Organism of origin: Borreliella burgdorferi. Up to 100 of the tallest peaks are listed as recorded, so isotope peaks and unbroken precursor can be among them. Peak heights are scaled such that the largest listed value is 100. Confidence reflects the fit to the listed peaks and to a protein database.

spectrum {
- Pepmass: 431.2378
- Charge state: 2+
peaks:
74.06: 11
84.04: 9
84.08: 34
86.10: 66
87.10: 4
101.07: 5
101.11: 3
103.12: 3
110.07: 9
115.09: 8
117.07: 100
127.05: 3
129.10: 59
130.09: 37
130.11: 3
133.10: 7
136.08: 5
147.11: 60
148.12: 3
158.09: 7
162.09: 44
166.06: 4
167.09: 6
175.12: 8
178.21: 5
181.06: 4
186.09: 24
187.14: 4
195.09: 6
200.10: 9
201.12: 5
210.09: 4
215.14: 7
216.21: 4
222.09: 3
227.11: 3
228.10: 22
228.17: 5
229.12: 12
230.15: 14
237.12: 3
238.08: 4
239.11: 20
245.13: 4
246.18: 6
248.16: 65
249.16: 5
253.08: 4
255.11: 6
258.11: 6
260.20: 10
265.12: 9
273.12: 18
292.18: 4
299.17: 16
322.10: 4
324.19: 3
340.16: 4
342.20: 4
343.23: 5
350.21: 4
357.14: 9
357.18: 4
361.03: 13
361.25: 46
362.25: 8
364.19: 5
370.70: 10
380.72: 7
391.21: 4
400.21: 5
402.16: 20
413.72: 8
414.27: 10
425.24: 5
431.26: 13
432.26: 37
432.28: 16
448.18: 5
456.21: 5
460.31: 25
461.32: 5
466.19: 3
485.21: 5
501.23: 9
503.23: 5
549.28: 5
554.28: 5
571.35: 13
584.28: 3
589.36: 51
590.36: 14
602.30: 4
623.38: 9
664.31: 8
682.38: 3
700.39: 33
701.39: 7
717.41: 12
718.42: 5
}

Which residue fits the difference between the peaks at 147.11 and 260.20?
With a residue mass of 113.08, leucine or isoleucine (L/I) matches the gap of 113.09.

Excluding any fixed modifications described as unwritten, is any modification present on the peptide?
Yes, list deamidation on N4.

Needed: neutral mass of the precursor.
860.461 Da, which is the difference m/z − 1.00728 multiplied by 2.

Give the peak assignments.
Imm-T (74.06), Imm-K-17 (84.08), Imm-L/I (86.10), Imm-L/I 13C (87.10), Imm-K (101.11), y1-18 (129.10), y1-17 (130.09), y1-18 13C (130.11), y1 (147.11), y1 13C (148.12), a2 (158.09), b2 (186.09), a3 (245.13), b3-18 (255.11), y2 (260.20), b3 (273.12), y3-18 (343.23), y3 (361.25), y3 13C (362.25), b5 (501.23), y5-18 (571.35), y5 (589.36), y5 13C (590.36)

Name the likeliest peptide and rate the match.
ANSN[+0.9840]ITLK
Confidence: near certain